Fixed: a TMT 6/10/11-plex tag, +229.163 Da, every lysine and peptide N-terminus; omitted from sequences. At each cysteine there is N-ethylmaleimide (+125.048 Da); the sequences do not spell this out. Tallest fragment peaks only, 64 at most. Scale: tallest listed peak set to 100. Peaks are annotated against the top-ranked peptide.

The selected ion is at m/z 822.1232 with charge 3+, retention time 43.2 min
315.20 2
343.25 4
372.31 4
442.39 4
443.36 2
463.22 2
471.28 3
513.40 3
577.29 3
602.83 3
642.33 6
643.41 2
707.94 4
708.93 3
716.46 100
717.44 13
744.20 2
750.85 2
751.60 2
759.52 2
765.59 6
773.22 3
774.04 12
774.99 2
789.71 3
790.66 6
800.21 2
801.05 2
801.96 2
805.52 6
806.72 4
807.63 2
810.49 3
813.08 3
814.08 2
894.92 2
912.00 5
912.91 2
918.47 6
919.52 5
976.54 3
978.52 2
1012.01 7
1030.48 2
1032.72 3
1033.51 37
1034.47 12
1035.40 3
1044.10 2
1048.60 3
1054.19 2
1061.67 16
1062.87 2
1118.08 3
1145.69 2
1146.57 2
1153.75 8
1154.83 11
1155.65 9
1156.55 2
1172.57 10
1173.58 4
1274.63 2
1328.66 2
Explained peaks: [(577.29, "y3"), (1048.60, "y7"), (716.46, "y11^2+"), (774.04, "y12^2+"), (912.00, "y14^2+"), (976.54, "y15^2+"), (1012.01, "y16^2+"), (1061.67, "y17^2+"), (343.25, "b1"), (442.39, "b2"), (513.40, "b3"), (642.33, "b4"), (805.52, "b5"), (918.47, "b6"), (1033.51, "b7"), (315.20, "a1"), (643.41, "b4 isotope"), (1034.47, "b7 isotope")]
Potential peptides:
- IVAEYLN(deam)GAVREENVNSK | near certain, 98%
Precursor error: +4.2 ppm
Share of listed intensity explained: 59%
Bond coverage: 9 of 17
Protein match: Large ribosomal subunit protein mL43 (Mrpl43, Q99N89)
Taxon: Mus musculus
Neutral mass: 2463.348 Da
Stretches of unproven order: G8-R11, E12-V15, N16-K18

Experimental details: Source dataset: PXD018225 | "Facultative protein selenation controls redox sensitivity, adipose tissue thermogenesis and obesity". The sample originates from Mus musculus. The protease used was trypsin. Data were collected with CID fragmentation on LTQ Orbitrap Velos. Fragment masses are of low resolution, good to about 0.5 m/z.